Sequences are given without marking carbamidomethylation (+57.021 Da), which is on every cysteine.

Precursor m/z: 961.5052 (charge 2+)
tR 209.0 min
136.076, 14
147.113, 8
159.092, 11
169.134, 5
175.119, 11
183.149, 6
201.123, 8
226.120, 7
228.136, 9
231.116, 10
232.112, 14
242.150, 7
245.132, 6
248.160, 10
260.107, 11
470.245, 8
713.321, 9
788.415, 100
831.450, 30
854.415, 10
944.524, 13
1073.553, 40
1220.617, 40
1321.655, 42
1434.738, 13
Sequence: VGLSMLTFLGDPNSELTK, fairly high, 90%
Modifications: none
Monoisotopic mass: 1920.9867 Da
Matched intensity: 72%
Cleavages seen: 7 of 17
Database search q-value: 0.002
Protein: Redoxin domain-containing protein (THAPSDRAFT_270271, B8CEJ4)
Measured neutral mass: 1920.996 Da
Order not shown by the fragments: V1-M5, L9-D11, P12-L16
Labelled peaks: 147.11 (y1), 201.12 (LS internal), 245.13 (ML internal), 248.16 (y2), 470.25 (b5-H2O), 788.42 (y7), 831.45 (b8-H2O), 944.52 (b9-H2O), 1073.55 (y10), 1220.62 (y11), 1321.66 (y12), 1434.74 (y13)

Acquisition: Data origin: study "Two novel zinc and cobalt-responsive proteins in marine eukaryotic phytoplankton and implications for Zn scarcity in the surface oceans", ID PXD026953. The sample: organism: Thalassiosira pseudonana; strain: CCMP1335; material: whole cells; treatment: zinc added (no cobalt); time: log phase; medium: EDTA-buffered trace metal seawater medium. Protease used: trypsin. The measurements were made on Q Exactive.